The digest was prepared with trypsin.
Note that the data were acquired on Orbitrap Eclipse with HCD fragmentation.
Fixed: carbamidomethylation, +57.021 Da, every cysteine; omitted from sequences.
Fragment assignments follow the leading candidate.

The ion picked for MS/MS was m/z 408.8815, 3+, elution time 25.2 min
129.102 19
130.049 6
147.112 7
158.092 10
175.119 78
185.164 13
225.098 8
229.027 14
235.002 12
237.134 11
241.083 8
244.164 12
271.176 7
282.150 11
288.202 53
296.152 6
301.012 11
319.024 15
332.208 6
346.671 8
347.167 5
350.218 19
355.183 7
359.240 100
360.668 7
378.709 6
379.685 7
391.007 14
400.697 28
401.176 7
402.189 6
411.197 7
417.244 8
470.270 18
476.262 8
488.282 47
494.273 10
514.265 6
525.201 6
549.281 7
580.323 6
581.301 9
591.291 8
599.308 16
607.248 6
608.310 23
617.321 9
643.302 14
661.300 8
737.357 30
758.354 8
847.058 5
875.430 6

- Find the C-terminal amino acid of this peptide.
  Arginine, symbol R.

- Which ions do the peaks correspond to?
  158.092 = y1-17, 175.119 = y1, 185.164 = a2, 225.098 = int(HS), 237.134 = int(VH), 271.176 = y2-17, 288.202 = y2, 332.208 = b3-18, 350.218 = b3, 359.240 = y3, 360.668 = b7-17^2, 470.270 = y4-18, 476.262 = b5-18, 488.282 = y4, 494.273 = b5, 580.323 = a6, 591.291 = b6-17, 599.308 = y5-18, 608.310 = b6, 617.321 = y5, 737.357 = b7

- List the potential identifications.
  LVHSGNEEALR
Conf.: 0.99
Competing matches: -

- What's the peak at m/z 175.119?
  m/z 175.119 is assigned as y1, that is, the last residue (R), charge 1+.